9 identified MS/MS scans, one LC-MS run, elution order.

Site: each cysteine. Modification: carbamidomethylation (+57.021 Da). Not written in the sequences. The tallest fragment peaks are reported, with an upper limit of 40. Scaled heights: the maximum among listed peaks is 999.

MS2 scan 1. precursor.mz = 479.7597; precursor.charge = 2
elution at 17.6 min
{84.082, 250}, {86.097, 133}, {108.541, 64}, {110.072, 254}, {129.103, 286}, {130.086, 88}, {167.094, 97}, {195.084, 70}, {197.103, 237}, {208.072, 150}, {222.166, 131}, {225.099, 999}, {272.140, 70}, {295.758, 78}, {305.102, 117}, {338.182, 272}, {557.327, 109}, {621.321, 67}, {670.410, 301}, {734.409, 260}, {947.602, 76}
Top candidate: SHLVDM(ox)LK (prob. 0.85)
Modified residues: oxidation on M6 | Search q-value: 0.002 | Protein's organism: Sordaria macrospora
Peaks accounted for: [(84.082, "imm(K-NH3)"), (86.097, "imm(L/I)"), (110.072, "imm(H)"), (129.103, "y_1-H2O+"), (130.086, "y_1-NH3+"), (197.103, "a_2+"), (225.099, "b_2+"), (338.182, "b_3+"), (557.327, "y_5-CH4SO+"), (621.321, "y_5+"), (670.410, "y_6-CH4SO+"), (734.409, "y_6+")]

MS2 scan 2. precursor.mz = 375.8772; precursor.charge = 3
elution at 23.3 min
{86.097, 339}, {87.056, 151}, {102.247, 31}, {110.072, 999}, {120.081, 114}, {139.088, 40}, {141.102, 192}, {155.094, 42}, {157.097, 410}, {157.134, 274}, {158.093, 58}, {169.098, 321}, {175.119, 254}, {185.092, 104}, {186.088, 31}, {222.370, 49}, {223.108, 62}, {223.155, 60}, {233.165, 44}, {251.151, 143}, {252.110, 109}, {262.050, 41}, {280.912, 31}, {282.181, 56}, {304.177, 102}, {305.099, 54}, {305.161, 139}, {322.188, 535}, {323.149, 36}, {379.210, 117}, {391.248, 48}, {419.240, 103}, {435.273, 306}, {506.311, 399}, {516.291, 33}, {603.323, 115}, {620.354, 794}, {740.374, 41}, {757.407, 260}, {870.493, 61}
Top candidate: SPALHNALFR (prob. 0.99)
Modified residues: none | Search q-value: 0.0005 | Protein's organism: Sordaria macrospora
Peaks accounted for: [(86.097, "imm(L/I)"), (87.056, "imm(N)"), (110.072, "imm(H)"), (120.081, "imm(F)"), (141.102, "internal PA-CO"), (157.097, "a_2+"), (158.093, "y_1-NH3+"), (169.098, "internal PA"), (175.119, "y_1+"), (185.092, "b_2+"), (186.088, "internal NA"), (223.155, "internal LH-CO"), (251.151, "internal LH"), (252.110, "internal HN"), (282.181, "internal PAL"), (304.177, "y_2-H2O+"), (305.161, "y_2-NH3+"), (322.188, "y_2+"), (323.149, "internal HNA"), (379.210, "y_6++"), (419.240, "internal PALH"), (435.273, "y_3+"), (506.311, "y_4+"), (603.323, "y_5-NH3+"), (620.354, "y_5+"), (740.374, "y_6-NH3+"), (757.407, "y_6+"), (870.493, "y_7+")]

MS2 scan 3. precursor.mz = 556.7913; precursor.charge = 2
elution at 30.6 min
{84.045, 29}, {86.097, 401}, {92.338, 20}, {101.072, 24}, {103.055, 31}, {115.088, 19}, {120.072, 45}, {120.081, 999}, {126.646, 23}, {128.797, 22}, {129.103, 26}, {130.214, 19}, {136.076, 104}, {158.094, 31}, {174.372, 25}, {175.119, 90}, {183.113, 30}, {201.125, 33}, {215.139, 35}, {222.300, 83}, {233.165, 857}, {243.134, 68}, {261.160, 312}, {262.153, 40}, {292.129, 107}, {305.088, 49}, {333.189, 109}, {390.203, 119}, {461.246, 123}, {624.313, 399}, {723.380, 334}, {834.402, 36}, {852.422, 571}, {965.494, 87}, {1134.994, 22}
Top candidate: FLEVYQASR (prob. 0.99)
Modified residues: none | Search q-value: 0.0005 | Protein's organism: Sordaria macrospora
Peaks accounted for: [(84.045, "imm(E-H2O)"), (86.097, "imm(L/I)"), (101.072, "imm(Q)"), (120.081, "imm(F)"), (136.076, "imm(Y)"), (158.094, "y_1-NH3+"), (175.119, "y_1+"), (215.139, "internal LE-CO"), (233.165, "a_2+"), (243.134, "internal LE"), (261.160, "b_2+"), (262.153, "y_2+"), (292.129, "internal YQ"), (333.189, "y_3+"), (390.203, "b_3+"), (461.246, "y_4+"), (624.313, "y_5+"), (723.380, "y_6+"), (834.402, "b_7-NH3+"), (852.422, "y_7+")]

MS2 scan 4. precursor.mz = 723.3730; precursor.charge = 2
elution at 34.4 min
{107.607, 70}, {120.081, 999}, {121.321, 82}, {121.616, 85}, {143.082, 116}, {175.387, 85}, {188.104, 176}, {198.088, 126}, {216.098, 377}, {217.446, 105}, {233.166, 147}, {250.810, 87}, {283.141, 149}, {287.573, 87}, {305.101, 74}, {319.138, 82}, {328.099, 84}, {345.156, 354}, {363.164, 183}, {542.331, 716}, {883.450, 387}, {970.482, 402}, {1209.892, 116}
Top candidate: NTFISPEDPNAIK (prob. 0.90)
Modified residues: none | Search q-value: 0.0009 | Protein's organism: Sordaria macrospora
Peaks accounted for: [(120.081, "imm(F)"), (188.104, "a_2+"), (198.088, "b_2-H2O+"), (216.098, "b_2+"), (283.141, "internal PNA"), (345.156, "b_3-H2O+"), (363.164, "b_3+"), (542.331, "y_5+"), (883.450, "y_8+"), (970.482, "y_9+")]

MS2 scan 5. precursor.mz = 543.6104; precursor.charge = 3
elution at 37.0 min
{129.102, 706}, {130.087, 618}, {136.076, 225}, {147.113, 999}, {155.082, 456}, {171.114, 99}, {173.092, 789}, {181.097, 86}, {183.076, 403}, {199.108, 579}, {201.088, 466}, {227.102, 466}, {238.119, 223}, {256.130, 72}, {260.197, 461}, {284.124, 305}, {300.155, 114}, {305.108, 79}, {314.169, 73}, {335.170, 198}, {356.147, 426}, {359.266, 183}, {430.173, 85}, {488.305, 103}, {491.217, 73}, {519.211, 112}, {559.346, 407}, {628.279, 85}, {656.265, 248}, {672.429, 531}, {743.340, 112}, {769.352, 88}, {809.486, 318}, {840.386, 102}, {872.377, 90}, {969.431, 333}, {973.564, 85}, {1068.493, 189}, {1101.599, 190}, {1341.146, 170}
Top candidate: EATPEEYHLAEVLK (prob. 0.99)
Modified residues: none | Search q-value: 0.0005 | Protein's organism: Sordaria macrospora
Peaks accounted for: [(129.102, "y_1-H2O+"), (130.087, "y_1-NH3+"), (136.076, "imm(Y)"), (147.113, "y_1+"), (171.114, "internal TP-CO"), (173.092, "a_2+"), (181.097, "internal TP-H2O"), (183.076, "b_2-H2O+"), (199.108, "internal TP"), (201.088, "b_2+"), (227.102, "internal PE"), (260.197, "y_2+"), (284.124, "b_3-H2O+"), (300.155, "internal AEV"), (314.169, "internal LAE"), (356.147, "internal PEE"), (359.266, "y_3+"), (430.173, "internal EYH"), (488.305, "y_4+"), (519.211, "internal PEEY"), (559.346, "y_5+"), (656.265, "internal PEEYH"), (672.429, "y_6+"), (769.352, "internal PEEYHL"), (809.486, "y_7+"), (1101.599, "y_9+")]

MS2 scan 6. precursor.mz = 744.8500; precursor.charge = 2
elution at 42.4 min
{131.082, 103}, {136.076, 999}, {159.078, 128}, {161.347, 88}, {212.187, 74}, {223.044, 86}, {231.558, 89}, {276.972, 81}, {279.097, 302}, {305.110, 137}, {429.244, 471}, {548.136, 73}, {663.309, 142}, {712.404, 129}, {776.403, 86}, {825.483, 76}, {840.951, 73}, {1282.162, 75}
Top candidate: SAYDYLLSM(ox)PANK (prob. 0.90)
Modified residues: oxidation on M9 | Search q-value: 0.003 | Protein's organism: Sordaria macrospora
Peaks accounted for: [(131.082, "a_2+"), (136.076, "imm(Y)"), (159.078, "b_2+"), (279.097, "internal YD"), (429.244, "y_4+"), (663.309, "y_6+"), (776.403, "y_7+"), (825.483, "y_8-CH4SO+")]

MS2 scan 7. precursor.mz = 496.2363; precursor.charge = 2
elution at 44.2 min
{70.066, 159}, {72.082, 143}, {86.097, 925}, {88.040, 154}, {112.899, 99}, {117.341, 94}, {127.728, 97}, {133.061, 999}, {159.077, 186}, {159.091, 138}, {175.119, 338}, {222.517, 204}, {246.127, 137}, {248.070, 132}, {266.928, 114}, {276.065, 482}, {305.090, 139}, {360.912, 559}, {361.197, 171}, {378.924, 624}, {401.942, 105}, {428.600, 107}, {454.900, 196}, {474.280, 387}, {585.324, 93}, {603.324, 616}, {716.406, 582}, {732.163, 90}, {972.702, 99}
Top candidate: DCIELWR (prob. 0.99)
Modified residues: only the fixed ones | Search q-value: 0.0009 | Protein's organism: Sordaria macrospora
Peaks accounted for: [(86.097, "imm(L/I)"), (88.040, "a_1+"), (159.091, "imm(W)"), (175.119, "y_1+"), (248.070, "a_2+"), (276.065, "b_2+"), (361.197, "y_2+"), (474.280, "y_3+"), (603.324, "y_4+"), (716.406, "y_5+")]

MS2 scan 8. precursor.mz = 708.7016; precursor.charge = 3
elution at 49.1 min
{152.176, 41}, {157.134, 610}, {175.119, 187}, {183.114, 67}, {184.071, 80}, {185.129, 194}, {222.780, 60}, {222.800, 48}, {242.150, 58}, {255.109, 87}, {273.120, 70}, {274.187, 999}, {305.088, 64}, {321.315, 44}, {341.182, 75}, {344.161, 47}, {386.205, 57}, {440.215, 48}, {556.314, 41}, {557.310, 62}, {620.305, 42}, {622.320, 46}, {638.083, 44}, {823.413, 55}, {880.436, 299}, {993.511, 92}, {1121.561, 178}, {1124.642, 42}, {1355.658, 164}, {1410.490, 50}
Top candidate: ALGGSALAQSFGAIGHEAPDVR (prob. 0.99)
Modified residues: none | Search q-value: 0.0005 | Protein's organism: Sordaria macrospora
Peaks accounted for: [(157.134, "a_2+"), (175.119, "y_1+"), (185.129, "b_2+"), (242.150, "b_3+"), (273.120, "internal GGSA"), (274.187, "y_2+"), (386.205, "b_5+"), (557.310, "y_5+"), (823.413, "y_7+"), (880.436, "y_8+"), (993.511, "y_9+"), (1121.561, "y_11+"), (1355.658, "y_13+")]

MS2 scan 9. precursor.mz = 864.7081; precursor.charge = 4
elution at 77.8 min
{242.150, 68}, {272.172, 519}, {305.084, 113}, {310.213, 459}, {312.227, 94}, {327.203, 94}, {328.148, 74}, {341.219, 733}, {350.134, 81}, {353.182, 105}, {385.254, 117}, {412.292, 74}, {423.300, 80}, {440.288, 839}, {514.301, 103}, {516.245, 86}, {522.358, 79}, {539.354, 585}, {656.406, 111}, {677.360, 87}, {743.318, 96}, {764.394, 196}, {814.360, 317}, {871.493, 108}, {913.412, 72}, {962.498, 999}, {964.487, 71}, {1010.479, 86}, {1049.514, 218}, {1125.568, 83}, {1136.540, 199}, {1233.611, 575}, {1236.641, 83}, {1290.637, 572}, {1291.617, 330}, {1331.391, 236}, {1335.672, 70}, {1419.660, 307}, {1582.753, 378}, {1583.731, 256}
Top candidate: VQLVVPETTEANAPVLLVYEGPSSPTSYEIPR (prob. 0.90)
Modified residues: none | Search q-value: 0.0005 | Protein's organism: Sordaria macrospora
Peaks accounted for: [(242.150, "internal QL"), (272.172, "y_2+"), (310.213, "internal PVL"), (312.227, "internal LVV"), (328.148, "internal PET"), (341.219, "b_3+"), (350.134, "internal YEG"), (385.254, "y_3+"), (412.292, "a_4+"), (423.300, "internal PVLL"), (440.288, "b_4+"), (514.301, "y_4+"), (539.354, "b_5+"), (677.360, "y_5+"), (764.394, "y_6+"), (962.498, "y_8+"), (1049.514, "y_9+"), (1136.540, "y_10+"), (1233.611, "y_11+"), (1236.641, "y_23-NH3++"), (1290.637, "y_12+"), (1335.672, "b_13-NH3+"), (1419.660, "y_13+"), (1582.753, "y_14+")]

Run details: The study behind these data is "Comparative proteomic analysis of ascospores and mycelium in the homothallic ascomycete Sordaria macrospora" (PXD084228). The origin of the sample is Sordaria macrospora. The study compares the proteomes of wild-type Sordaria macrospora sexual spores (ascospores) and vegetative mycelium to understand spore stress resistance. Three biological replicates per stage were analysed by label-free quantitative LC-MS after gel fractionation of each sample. Digestion enzyme: trypsin. Spectra from Q Exactive HF, fragmentation method HCD.